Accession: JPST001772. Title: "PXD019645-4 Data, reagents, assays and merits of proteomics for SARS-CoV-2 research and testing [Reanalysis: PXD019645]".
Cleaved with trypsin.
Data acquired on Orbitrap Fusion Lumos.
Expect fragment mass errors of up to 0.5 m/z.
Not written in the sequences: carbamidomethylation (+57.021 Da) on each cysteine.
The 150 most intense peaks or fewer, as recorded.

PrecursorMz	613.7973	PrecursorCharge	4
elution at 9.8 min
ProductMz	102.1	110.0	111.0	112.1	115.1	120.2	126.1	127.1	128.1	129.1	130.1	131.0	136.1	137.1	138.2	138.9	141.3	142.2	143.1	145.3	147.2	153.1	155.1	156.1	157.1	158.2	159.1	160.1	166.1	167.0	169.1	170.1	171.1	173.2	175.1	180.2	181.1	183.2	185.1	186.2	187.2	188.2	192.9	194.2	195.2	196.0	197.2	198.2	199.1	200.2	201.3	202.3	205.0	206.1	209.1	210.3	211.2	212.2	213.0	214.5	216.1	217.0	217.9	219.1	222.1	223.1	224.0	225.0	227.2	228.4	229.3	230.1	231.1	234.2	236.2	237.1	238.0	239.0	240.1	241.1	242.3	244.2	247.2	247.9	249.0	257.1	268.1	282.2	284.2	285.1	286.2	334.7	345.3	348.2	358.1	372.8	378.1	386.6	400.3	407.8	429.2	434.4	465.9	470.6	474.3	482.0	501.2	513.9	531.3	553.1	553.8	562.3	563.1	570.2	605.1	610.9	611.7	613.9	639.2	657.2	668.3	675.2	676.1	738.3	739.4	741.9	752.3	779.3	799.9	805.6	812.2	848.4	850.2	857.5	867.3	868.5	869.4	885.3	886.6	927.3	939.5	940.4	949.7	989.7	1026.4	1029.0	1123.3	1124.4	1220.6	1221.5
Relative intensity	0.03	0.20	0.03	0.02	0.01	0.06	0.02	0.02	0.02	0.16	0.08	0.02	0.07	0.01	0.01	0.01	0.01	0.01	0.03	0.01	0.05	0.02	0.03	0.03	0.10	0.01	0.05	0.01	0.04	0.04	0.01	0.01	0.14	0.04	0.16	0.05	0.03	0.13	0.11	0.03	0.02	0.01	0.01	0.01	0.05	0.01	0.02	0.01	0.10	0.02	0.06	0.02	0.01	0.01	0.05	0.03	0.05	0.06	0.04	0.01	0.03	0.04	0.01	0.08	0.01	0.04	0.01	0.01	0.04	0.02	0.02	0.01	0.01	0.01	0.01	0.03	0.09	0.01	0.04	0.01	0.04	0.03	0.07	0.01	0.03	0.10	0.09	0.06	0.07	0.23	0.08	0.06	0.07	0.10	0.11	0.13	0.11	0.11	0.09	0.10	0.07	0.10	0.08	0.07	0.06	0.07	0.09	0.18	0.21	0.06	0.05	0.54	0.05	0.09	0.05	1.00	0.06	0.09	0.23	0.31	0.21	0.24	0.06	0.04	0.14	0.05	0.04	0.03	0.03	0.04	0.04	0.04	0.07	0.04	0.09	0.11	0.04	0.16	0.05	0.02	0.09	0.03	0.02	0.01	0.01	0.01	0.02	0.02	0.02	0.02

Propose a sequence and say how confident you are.
FHDTSSPLM(+15.99)VTPPSAEAHWAVR
How sure: secure, 99%

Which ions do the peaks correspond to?
110.0 imm H | 157.1 y_1-H2O | 159.1 imm W | 175.1 y_1 | 257.1 a_2 | 285.1 b_2 | 345.3 y_3 | 386.6 b_7++ | 400.3 b_3 | 407.8 y_11+++ | 501.2 b_4 | 513.9 y_9++ | 531.3 y_4 | 562.3 y_10++ | 570.2 b_5-H2O | 610.9 y_11++ | 657.2 b_6-H2O | 668.3 y_5 | 675.2 b_6 | 676.1 b_6 isotope | 739.4 y_6 | 867.3 b_8-H2O | 868.5 y_7 | 869.4 y_7 isotope | 885.3 b_8 | 939.5 y_8 | 940.4 y_8 isotope

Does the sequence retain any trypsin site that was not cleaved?
Zero.

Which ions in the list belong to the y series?
y1, y3, y4, y5, y6, y7, y8, y9, y10 and y11.